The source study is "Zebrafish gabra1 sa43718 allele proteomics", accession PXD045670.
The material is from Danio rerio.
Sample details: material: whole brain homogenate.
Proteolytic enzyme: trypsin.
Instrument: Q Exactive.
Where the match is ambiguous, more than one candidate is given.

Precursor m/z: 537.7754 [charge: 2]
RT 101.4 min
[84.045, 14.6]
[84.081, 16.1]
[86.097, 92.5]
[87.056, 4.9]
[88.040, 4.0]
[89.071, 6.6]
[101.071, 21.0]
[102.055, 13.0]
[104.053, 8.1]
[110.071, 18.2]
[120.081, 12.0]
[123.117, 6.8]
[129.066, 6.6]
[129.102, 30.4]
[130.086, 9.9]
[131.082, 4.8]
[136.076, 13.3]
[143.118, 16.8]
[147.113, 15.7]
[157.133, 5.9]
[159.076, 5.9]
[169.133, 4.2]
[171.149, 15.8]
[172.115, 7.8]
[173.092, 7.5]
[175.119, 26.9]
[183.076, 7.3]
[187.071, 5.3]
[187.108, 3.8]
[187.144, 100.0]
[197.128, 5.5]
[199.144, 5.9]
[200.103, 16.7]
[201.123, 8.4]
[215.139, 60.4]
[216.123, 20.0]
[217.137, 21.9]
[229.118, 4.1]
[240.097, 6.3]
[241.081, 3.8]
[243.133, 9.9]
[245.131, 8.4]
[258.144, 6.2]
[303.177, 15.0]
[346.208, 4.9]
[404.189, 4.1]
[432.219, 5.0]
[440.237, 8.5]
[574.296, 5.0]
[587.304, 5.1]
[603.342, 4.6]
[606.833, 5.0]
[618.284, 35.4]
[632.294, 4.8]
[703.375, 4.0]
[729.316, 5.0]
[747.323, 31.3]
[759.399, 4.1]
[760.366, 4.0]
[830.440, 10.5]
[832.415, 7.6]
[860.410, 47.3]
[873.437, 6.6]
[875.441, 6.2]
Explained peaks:
- 84.045: immonium E-H2O
- 86.097: immonium L/I
- 101.071: immonium Q
- 102.055: immonium E
- 159.076: int. EG-CO
- 175.119: y_1
- 187.071: int. EG
- 187.144: a_2
- 197.128: b_2-H2O
- 215.139: b_2
- 243.133: int. LE
- 303.177: y_2
- 432.219: y_3
- 618.284: y_5
- 729.316: y_6-H2O
- 747.323: y_6
- 860.410: y_7
Putative IDs:
1. TLLEGEEQR (almost certain)
Modifications: none
Calculated monoisotopic mass: 1073.5353 Da
Precursor error: +0.9 ppm
Bonds covered: 6 of 8
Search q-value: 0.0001
Measured neutral mass: 1073.536 Da